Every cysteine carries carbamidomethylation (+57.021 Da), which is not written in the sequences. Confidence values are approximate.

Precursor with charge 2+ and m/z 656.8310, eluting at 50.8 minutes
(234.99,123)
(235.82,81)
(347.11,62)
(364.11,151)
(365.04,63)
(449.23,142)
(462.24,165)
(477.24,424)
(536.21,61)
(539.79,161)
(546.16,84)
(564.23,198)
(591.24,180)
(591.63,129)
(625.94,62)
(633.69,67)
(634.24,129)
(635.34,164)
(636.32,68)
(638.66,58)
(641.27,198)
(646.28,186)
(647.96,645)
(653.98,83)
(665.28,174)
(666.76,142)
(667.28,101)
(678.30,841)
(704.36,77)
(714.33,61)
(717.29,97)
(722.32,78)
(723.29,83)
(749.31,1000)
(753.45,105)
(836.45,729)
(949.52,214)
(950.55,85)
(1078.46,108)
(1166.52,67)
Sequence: YAEISASEDTVK
Confidence: 99%
Next best: none
PTMs: none
Error: +21.3 ppm
Backbone bonds with an ion: 8 of 11
Source protein: Toxic anion resistance family protein (dsmv_3398, S7TC39)
Species: Desulfococcus multivorans
Neutral mass: 1311.647 Da
Stretches of unproven order: Y1-A2, D9-V11
Fragment assignments: 749.31 y7, 678.30 y6, 836.45 y8, 647.96 p-H2O^2+, 477.24 b4, 949.52 y9, 564.23 b5, 591.24 y5, 462.24 y4, 635.34 b6, 539.79 y10^2+, 364.11 b3, 449.23 a4, 234.99 b2, 1078.46 y10, 950.55 y9 isotope, 546.16 b5-H2O, 722.32 b7, 704.36 b7-H2O, 636.32 b6 isotope, 1166.52 b11, 536.21 a5

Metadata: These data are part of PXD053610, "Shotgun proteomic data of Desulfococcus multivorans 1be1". The specimen is from Desulfococcus multivorans DSM 2059. Cell pellets lysed in urea/thiourea buffer, reduced (DTT), alkylated (iodoacetamide), trypsin in-solution digest; nanoLC trap-column with 25 cm C18, 240-min gradient; captive spray ESI, amaZon speed ETD ion trap, positive mode, top-20 MS/MS. Peptides were generated by digestion with trypsin. Acquired on Bruker Daltonics amaZon series. Fragment tolerance: 0.5 m/z.